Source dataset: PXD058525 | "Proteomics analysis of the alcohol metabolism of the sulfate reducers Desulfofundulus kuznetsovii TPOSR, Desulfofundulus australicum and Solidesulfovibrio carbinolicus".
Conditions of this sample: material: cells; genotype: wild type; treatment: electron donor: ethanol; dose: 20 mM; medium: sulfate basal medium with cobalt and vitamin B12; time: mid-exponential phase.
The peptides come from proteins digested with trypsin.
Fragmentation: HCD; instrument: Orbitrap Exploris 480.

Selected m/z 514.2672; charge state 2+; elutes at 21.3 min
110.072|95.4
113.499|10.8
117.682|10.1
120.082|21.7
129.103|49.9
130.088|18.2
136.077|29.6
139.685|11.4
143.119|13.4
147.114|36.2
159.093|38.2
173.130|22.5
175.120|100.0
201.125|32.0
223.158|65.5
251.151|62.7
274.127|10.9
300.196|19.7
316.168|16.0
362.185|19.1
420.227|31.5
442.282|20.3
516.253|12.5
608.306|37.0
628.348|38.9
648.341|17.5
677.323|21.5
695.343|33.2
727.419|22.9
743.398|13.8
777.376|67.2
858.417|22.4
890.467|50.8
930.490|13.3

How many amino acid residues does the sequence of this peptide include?
The peptide is 8 residues long.

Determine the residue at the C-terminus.
It is lysine (K).

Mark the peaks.
- 110.07: Imm-H
- 777.38: y6
- 223.16: a2
- 251.15: b2
- 890.47: y7
- 129.10: y1-H2O
- 159.09: Imm-W
- 608.31: b5
- 147.11: y1
- 695.34: b6
- 420.23: y3
- 677.32: b6-H2O
- 362.19: b3-H2O
- 130.09: y1-NH3
- 648.34: y5
- 316.17: y2-NH3

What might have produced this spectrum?
HLELDSWK
Conf.: 0.99

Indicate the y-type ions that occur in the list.
y1, y3, y5, y6 and y7.

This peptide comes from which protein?
Glycosyltransferase (C3Y92_20040, A0A4V0YRF1, Solidesulfovibrio carbinolicus), residues 117 to 124.